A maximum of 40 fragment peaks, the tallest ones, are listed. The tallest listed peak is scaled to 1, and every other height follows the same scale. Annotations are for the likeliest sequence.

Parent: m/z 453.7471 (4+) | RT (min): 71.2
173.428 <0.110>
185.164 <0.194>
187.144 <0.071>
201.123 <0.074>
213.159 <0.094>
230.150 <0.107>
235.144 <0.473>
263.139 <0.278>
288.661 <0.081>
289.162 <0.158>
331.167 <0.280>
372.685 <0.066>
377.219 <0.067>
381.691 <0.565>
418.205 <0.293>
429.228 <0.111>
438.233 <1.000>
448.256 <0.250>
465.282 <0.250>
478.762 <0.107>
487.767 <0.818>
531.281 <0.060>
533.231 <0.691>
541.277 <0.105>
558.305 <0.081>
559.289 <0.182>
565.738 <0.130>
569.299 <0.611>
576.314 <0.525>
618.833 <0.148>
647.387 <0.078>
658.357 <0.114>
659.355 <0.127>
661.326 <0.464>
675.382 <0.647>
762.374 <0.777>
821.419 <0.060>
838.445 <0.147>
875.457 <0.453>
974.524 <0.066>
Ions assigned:
m/z 289.162: y(3) +GGR
m/z 418.205: y(4) +E
m/z 533.231: y(5) +D
m/z 661.326: y(6) +K
m/z 331.167: y(6)^2
m/z 762.374: y(7) +T
m/z 381.691: y(7)^2
m/z 875.457: y(8) +L
m/z 438.233: y(8)^2
m/z 974.524: y(9) +V
m/z 487.767: y(9)^2
m/z 569.299: y(10)^2 +Y
m/z 618.833: y(11)^2 +V
m/z 377.219: b(3) +KFT
m/z 448.256: b(4) +A
m/z 576.314: b(5) +Q
m/z 288.661: b(5)^2
m/z 675.382: b(6) +V
m/z 838.445: b(7) +Y
m/z 372.685: y(7)-H2O^2
m/z 429.228: y(8)-H2O^2
m/z 478.762: y(9)-H2O^2
m/z 558.305: b(5)-H2O
m/z 559.289: b(5)-NH3
m/z 658.357: b(6)-NH3
m/z 821.419: b(7)-NH3
m/z 647.387: a(6)
m/z 185.164: int. VL-CO
m/z 213.159: int. VL
m/z 230.150: int. TK
m/z 235.144: int. VY-CO
m/z 263.139: int. VY
Top hit: KFTAQVYVLTKDEGGR (secure)
Elemental formula: C81H130N22O25
Calculated mass: 1810.9577 Da
Precursor mass error: +0.9 ppm
Backbone bonds with an ion: 11 of 15
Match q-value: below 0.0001
Neutral mass: 1810.959 Da

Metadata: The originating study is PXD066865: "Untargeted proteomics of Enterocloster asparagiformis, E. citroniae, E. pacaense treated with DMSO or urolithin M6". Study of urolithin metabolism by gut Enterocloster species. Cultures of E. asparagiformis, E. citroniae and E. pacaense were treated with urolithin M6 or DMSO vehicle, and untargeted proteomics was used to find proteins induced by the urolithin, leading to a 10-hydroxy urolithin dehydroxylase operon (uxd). Sample conditions: material: cell lysate; treatment: vehicle (DMSO); time: 4 h. Digestion protease: trypsin. The mass spectrometer used for acquisition was Orbitrap Fusion.